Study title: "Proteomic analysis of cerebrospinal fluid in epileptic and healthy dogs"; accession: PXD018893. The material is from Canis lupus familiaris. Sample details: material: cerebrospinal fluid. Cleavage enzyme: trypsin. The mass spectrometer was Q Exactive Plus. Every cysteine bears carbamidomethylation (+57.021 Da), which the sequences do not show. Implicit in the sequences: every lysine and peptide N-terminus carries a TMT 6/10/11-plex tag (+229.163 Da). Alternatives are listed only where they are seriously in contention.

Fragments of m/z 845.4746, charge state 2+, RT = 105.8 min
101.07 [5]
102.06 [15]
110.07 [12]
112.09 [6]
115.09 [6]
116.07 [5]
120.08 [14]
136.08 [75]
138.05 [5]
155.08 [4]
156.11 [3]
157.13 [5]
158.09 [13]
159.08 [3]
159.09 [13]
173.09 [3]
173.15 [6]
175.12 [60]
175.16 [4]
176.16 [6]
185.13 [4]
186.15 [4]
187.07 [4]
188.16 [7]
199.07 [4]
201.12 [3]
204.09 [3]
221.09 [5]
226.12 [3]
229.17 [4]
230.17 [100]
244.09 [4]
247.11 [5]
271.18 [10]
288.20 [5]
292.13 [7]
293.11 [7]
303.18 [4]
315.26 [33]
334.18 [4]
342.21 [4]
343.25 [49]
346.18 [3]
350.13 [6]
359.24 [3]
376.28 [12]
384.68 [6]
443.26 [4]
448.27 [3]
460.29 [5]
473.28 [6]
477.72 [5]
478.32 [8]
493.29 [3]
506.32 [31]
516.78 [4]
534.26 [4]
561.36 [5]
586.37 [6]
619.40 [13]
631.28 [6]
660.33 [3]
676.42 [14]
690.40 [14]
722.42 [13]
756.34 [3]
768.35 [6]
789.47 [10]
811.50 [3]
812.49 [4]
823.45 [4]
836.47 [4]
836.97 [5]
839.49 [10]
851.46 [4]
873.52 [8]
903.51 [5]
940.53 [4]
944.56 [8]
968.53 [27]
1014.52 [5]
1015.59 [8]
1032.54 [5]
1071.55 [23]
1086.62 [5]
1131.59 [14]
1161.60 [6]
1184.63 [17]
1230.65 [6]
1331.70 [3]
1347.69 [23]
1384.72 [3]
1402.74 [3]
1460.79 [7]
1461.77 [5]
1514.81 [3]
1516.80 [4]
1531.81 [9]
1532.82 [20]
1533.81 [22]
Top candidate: LYLGYEYVTALR - 99%
Mods: only the fixed ones
Molecular formula: C78[13C]4H125N16[15N]O21
Monoisotopic mass: 1688.9340 Da
Observed mass: 1688.935 Da
Specificity: one end was not made by the enzyme
Order taken from the database: none
Interpreted peaks: 175.12 = y1; 288.20 = y2; 359.24 = y3; 460.29 = y4; 722.42 = y6; 851.46 = y7; 1014.52 = y8; 1071.55 = y9; 1184.63 = y10; 1347.69 = y11; 343.25 = b1; 506.32 = b2; 619.40 = b3; 676.42 = b4; 839.49 = b5; 968.53 = b6; 1131.59 = b7; 1230.65 = b8; 1331.70 = b9; 1402.74 = b10; 158.09 = y1-NH3; 271.18 = y2-NH3; 342.21 = y3-NH3; 443.26 = y4-NH3; 1384.72 = b10-H2O; 315.26 = a1; 478.32 = a2; 940.53 = a6; 836.47 = p-H2O^2; 155.08 = internal TA-H2O; 157.13 = internal AL-CO; 173.09 = internal TA; 185.13 = internal AL; 201.12 = internal VT; 221.09 = internal GY; 293.11 = internal YE; 334.18 = internal YLG; 350.13 = internal GYE; 102.06 = imm. E; 112.09 = imm. R-NH3; 136.08 = imm. Y; 230.17 = cleaved tag; 836.97 = p-H2O^2 13C